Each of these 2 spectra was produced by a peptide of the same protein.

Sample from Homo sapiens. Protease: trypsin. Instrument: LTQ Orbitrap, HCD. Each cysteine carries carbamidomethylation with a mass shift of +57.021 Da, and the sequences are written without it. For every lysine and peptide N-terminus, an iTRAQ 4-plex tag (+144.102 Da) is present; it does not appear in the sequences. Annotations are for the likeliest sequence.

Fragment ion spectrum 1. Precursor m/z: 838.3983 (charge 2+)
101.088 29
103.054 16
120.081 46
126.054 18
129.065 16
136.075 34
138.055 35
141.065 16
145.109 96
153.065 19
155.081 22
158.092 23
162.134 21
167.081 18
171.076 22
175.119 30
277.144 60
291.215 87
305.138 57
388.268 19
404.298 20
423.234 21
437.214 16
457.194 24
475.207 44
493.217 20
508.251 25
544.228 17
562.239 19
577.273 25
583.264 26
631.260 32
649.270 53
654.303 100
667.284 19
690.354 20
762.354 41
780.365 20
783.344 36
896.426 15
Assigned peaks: 175.119: y1 +R; 423.234: y3 +TF; 583.264: y4 +C; 654.303: y5 +A; 783.344: y6 +E; 896.426: y7 +L; 305.138: b1 +C; 493.217: b3 +ST; 667.284: b5 +SS; 780.365: b6 +L; 158.092: y1-17; 475.207: b3-18; 562.239: b4-18; 649.270: b5-18; 762.354: b6-18; 277.144: a1; 120.081: imm(F); 145.109: whole tag
Putative peptide: CSTSSLLEACTFR (99%)

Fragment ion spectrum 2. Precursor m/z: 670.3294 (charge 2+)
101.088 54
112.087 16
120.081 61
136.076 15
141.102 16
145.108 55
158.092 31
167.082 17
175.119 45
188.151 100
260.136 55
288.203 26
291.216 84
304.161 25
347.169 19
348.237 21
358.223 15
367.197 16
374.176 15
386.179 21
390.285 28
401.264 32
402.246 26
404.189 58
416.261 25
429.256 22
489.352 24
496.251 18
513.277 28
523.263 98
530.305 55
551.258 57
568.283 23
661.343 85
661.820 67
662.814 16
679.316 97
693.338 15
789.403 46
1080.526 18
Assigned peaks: 175.119: y1 +R; 288.203: y2 +L; 416.261: y3 +Q; 530.305: y4 +N; 661.343: y5 +M; 789.403: y6 +Q; 1080.526: y9 +SGF; 260.136: b1 +D; 347.169: b2 +S; 404.189: b3 +G; 551.258: b4 +F; 679.316: b5 +Q; 158.092: y1-17; 513.277: y4-17; 386.179: b3-18; 523.263: a4; 661.820: prec-17(2+); 112.087: imm(R-17); 120.081: imm(F); 145.108: whole tag
Putative peptide: DSGFQMNQLR (99%)

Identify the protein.
Serotransferrin (TF, P02787).

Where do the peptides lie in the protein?
DSGFQMNQLR (123-132), CSTSSLLEACTFR (684-696).

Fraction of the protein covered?
In residues: 23 of 698, or 3%.